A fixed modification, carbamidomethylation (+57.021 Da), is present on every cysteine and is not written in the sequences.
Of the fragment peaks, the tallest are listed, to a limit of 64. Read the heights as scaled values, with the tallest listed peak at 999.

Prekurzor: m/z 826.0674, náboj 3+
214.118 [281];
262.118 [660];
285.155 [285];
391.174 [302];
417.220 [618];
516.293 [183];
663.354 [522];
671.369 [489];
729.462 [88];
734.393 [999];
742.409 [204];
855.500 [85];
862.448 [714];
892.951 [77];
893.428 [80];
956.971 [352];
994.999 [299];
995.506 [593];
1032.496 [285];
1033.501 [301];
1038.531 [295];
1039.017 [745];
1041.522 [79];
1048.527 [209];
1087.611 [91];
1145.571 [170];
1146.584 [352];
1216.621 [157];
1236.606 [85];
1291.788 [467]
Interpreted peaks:
417.220 → y4
516.293 → y5 +V
663.354 → y6 +F
734.393 → y7 +A
862.448 → y8 +Q
1048.527 → y9 +W
1216.621 → y11 +PA
Best match: QTFLDDLGPESGPAWQAFVGNAR - 90%
Chemical formula: C111H162N30O35
Precursor mass error: -0.6 ppm
Bonds covered: 7 of 22
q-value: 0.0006
Protein: Acyl-homoserine lactone acylase QuiP (quiP, Q88NU6)
Location: 614-636
Species: Pseudomonas putida
Precursor neutral mass: 2475.180 Da
Order not fixed by the main ion series: Q1-G12, P13-A14, G20-R23

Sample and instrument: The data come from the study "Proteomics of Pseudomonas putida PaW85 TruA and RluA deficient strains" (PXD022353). The sample derives from Pseudomonas putida KT2440. Recorded for this sample: strain: PaW85 (KT2440 isogenic); material: whole cells; genotype: truA deletion; medium: M9 glucose + casamino acids; time: mid-log phase. The proteins underwent trypsin digestion. Measurements were performed with LTQ Orbitrap XL as the instrument.